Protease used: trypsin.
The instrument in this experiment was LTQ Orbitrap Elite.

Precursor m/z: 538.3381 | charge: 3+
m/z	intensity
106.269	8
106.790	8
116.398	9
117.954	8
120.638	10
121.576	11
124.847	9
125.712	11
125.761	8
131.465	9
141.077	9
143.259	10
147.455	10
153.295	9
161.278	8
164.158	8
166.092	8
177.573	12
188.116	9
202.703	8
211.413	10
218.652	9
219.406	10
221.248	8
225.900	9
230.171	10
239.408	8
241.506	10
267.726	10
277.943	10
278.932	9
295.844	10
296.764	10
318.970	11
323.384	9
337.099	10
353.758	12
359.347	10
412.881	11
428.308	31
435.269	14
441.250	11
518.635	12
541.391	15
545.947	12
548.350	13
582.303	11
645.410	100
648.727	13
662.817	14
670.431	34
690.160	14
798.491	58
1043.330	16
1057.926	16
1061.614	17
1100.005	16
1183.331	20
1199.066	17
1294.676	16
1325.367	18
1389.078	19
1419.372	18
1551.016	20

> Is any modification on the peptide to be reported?
Yes, the peptide is modified: a TMT 6/10/11-plex tag on the N-terminus.

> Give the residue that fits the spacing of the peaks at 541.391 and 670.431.
The two peaks differ by 129.040; this matches glutamate (E), residue mass 129.043.

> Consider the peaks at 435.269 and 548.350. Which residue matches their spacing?
Subtraction gives 113.081, which matches the residue mass of leucine or isoleucine (L/I) (113.084).

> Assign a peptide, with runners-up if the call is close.
1. (tmt)-VVIEAGAVPIFIR (prob. 99%)

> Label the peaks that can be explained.
| m/z | ion |
|---|---|
| 230.171 | tag ion |
| 428.308 | b2 |
| 435.269 | y3 |
| 541.391 | b3 |
| 548.350 | y4 |
| 645.410 | y5 |
| 670.431 | b4 |
| 798.491 | b6 |

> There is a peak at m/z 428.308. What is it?
That peak, m/z 428.308, is b2: the first 2 residues (VV), charge 1+.